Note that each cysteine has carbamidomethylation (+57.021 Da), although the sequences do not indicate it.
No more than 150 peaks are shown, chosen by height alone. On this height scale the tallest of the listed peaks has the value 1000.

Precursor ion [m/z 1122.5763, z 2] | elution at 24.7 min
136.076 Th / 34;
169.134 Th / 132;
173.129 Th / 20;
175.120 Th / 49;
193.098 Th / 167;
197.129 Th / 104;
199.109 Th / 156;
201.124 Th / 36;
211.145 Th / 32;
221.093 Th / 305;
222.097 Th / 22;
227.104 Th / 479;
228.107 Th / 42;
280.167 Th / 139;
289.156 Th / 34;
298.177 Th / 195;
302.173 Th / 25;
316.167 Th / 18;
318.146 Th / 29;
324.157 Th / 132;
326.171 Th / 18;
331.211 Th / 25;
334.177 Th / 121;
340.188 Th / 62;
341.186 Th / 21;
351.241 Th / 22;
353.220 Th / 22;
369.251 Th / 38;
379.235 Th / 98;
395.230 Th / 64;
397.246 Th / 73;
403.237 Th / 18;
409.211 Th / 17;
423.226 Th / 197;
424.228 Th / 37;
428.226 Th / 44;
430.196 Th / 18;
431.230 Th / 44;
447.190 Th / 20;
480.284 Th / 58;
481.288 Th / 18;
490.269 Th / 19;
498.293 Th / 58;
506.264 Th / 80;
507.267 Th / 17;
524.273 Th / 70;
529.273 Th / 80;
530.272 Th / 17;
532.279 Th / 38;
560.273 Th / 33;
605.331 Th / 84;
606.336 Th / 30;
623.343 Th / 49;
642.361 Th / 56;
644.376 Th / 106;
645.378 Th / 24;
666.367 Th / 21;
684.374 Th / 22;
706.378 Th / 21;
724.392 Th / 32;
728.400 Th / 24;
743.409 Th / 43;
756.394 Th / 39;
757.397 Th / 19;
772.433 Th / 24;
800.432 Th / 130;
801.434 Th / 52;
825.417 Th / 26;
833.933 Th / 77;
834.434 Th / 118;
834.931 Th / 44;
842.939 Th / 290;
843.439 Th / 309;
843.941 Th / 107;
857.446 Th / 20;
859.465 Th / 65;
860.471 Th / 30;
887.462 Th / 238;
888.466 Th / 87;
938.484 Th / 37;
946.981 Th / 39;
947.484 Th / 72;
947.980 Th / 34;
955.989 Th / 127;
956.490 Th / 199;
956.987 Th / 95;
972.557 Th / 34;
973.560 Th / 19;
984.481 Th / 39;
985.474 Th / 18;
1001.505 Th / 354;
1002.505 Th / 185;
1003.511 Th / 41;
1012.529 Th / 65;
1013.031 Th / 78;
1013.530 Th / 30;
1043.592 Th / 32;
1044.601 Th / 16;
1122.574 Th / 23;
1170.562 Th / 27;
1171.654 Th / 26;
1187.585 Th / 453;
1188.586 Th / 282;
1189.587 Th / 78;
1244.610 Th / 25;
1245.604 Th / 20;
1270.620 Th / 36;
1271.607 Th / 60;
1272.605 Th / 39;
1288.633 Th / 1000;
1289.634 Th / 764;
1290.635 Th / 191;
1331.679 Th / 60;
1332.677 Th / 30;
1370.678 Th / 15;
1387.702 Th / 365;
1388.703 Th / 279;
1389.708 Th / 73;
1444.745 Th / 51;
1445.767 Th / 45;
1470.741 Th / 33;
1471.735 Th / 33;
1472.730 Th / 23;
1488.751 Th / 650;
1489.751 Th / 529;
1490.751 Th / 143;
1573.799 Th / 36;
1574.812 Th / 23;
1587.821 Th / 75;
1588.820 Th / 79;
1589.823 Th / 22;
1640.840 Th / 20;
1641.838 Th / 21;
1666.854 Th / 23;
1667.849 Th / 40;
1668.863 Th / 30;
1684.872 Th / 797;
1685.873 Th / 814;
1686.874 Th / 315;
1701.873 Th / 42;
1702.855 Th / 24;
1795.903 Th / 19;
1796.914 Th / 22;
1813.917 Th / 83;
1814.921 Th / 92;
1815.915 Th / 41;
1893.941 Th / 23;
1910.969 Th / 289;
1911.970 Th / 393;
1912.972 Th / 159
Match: LGDSGIQELCQALSQPGTTLR
P(correct): 0.90
Molecular formula: C93H158N28O34S
Precursor mass error: +7.3 ppm
Bond coverage: 12 of 20
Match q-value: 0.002
Precursor neutral mass: 2243.138 Da
Stretches of unproven order: L1-G5, P16-L20
Assigned peaks:
y1: 175.12
b5: 430.20
y6: 644.38
y6 iso1: 645.38
y7: 772.43
y8: 859.47
y8 iso1: 860.47
y9: 972.56
y9 iso1: 973.56
y10: 1043.59
y10 iso1: 1044.60
precursor++: 1122.57
y11: 1171.65
y12: 1331.68
y12 iso1: 1332.68
y13: 1444.75
y14: 1573.80
y14 iso1: 1574.81
y15: 1701.87

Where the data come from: The origin of the sample is Sus scrofa domesticus. Sample conditions: strain: IPEC-J2; material: cells; genotype: overexpression of Flag-BIRC6-236aa; treatment: TGEV infection; dose: 1 MOI; time: 12 h after infection; extract: anti-Flag immunoprecipitate. Proteins were cut into peptides with trypsin. For these measurements the instrument was Orbitrap Fusion Lumos and fragmentation was done by HCD.